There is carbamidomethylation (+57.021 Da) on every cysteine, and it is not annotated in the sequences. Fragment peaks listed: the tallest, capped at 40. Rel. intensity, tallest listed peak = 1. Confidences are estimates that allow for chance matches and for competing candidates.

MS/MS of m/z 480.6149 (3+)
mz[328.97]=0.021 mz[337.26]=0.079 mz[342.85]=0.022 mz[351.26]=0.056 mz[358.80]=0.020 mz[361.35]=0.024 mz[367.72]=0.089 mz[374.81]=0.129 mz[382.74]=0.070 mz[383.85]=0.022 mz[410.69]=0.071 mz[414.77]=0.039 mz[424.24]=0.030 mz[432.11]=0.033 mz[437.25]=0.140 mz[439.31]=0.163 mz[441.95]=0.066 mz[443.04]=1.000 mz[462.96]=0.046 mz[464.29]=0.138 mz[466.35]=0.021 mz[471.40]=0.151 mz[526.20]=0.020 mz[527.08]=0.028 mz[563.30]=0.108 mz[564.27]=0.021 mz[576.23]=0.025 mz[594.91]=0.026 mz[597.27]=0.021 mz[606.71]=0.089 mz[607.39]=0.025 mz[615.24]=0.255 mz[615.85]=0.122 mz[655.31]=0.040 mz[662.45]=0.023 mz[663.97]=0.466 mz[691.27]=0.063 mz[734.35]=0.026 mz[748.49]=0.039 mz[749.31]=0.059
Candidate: LPCQLHQVIVAR[+6.0201]
Probability correct: 99%
Other candidates: none
PTMs: a heavy SILAC label on R12
Molecular formula: C57[13C]6H108N20O16S
Calculated mass: 1438.8174 Da
Mass error: +3.8 ppm
Backbone bonds with an ion: 9 of 11
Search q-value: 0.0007
Neutral mass: 1438.823 Da
Residues the ladder does not order: C3-Q4, A11-R12
Peak annotations:
351.26: y3
414.77: y7++
439.31: b7++
443.04: y11+++
464.29: y4
471.40: y8++
563.30: y5
564.27: y5 isotope
594.91: b10++
615.24: y10++
663.97: y11++
749.31: b6

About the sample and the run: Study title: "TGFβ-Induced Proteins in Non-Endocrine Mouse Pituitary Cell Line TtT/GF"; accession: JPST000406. Biological source: Mus musculus. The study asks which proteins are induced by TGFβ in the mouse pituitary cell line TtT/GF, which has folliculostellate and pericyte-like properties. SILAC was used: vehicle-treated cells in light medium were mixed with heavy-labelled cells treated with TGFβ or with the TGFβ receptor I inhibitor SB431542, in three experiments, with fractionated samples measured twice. Sample details: strain: TtT/GF; material: cultured cells; silac mix: vehicle (light) and SB431542 TGFβ receptor I inhibitor (heavy); fraction: fraction 23. Cleaved with trypsin. The instrument was LTQ Orbitrap. MS2 resolution: low (0.5 m/z tolerance).